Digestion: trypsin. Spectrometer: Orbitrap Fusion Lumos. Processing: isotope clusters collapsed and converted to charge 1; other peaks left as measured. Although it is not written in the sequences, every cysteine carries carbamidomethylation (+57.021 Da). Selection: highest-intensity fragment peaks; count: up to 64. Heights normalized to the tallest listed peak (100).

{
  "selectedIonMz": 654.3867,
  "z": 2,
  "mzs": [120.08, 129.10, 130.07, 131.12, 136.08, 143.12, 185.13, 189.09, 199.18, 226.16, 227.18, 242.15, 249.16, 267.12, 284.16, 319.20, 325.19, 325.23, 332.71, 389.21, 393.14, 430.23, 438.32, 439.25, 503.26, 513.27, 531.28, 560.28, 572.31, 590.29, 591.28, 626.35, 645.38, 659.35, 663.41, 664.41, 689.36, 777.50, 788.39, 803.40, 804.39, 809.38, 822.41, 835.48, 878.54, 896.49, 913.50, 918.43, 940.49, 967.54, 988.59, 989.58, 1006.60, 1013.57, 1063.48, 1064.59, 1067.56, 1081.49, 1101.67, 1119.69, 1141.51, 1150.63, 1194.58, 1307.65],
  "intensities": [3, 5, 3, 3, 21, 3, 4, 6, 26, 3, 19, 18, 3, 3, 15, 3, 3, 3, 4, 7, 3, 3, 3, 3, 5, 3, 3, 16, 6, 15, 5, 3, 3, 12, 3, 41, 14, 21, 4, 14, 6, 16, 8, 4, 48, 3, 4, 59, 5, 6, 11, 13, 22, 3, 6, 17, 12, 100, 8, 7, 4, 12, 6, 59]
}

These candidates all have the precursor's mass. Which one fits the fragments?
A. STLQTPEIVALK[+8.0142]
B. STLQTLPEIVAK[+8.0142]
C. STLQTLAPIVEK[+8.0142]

Answer B: STLQTLPEIVAK[+8.0142]. How many b and y ions does each candidate match? 8 for A, 12 for B and 9 for C.

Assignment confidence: 0.99
Fragment ions:
ion	m/z
b2	189.09
y2	226.16
b3-H2O	284.16
y3	325.23
y6++	332.71
b4	430.23
y4	438.32
int PEIV	439.25
b5-H2O	513.27
b5	531.28
b6-H2O	626.35
parent-H2O++	645.38
y6	664.41
y7	777.50
y8	878.54
y9-H2O	988.59
y9-NH3	989.58
y9	1006.60
y10-H2O	1101.67
y10	1119.69